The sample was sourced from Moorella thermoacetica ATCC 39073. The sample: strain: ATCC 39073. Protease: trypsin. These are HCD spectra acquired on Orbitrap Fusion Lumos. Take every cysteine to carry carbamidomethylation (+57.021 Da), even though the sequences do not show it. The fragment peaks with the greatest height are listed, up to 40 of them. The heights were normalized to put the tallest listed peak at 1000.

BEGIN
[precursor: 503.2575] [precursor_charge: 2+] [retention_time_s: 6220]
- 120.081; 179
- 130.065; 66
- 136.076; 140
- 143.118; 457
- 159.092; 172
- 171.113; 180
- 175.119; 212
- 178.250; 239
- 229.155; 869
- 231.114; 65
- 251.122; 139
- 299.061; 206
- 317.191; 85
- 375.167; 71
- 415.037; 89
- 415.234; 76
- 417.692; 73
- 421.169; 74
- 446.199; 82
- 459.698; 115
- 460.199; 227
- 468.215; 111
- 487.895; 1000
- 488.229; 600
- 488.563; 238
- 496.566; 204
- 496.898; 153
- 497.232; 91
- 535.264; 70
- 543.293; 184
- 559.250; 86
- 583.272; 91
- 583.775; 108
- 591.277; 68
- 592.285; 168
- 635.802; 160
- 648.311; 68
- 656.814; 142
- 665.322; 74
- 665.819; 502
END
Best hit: AVEAGYWPL (50%)
Observed mass: 1004.500 Da
Assigned peaks:
ion	m/z
immonium Y	136.076
a2	143.118
immonium W	159.092
b2	171.113
y2	229.155
y3	415.234
EAGY internal	421.169
b6	591.277